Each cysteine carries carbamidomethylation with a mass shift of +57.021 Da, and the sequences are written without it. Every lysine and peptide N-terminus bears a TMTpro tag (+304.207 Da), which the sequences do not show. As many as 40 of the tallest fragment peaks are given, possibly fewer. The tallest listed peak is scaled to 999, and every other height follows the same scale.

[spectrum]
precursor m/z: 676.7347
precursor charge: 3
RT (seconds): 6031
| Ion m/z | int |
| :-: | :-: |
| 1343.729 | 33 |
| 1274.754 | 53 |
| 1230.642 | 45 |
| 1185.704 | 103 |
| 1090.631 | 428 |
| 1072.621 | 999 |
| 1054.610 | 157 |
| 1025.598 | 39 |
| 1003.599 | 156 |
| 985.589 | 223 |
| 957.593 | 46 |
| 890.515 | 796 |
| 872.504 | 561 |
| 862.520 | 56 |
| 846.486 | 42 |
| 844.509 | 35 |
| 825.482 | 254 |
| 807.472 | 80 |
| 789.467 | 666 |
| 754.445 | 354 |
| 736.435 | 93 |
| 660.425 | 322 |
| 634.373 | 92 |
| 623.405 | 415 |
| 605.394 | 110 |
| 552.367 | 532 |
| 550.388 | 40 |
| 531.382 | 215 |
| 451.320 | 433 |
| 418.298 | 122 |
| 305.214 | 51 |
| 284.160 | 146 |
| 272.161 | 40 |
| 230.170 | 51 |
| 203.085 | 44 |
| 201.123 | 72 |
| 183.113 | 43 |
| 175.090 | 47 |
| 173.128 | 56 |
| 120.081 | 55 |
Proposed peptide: LIEETISIAMATK (0.99)
Formula: C78[13C]14H160N16[15N]4O27S; Mass error: -0.5 ppm; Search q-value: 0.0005; From protein: Golgi SNAP receptor complex member 1 (Gosr1, Q62931); Neutral mass: 2027.182 Da
Peak labels: 173.13 [internal IS-CO]; 175.09 [internal AM-CO]; 183.11 [internal IS-H2O]; 201.12 [internal IS]; 203.09 [internal AM]; 272.16 [internal SIA]; 305.21 [cleaved tag]; 418.30 [b1]; 451.32 [y1]; 531.38 [b2]; 552.37 [y2]; 605.39 [y3-H2O]; 623.41 [y3]; 660.43 [b3]; 736.44 [y4-H2O]; 754.45 [y4]; 789.47 [b4]; 807.47 [y5-H2O]; 825.48 [y5]; 862.52 [a5]; 872.50 [b5-H2O]; 890.52 [b5]; 985.59 [b6-H2O]; 1003.60 [b6]; 1025.60 [y7]; 1072.62 [b7-H2O]; 1090.63 [b7]; 1185.70 [b8-H2O]; 1274.75 [b9]

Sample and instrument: The analysed material came from Rattus norvegicus. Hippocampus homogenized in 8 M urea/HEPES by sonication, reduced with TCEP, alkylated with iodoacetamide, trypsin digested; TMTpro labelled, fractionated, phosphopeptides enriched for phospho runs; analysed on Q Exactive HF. The sample: material: hippocampus; time: young adult (8 weeks old at start); tmt mix: ethanol gavage and water gavage rats; fraction: 13. The proteins were cleaved with trypsin. MS/MS acquired on Q Exactive HF.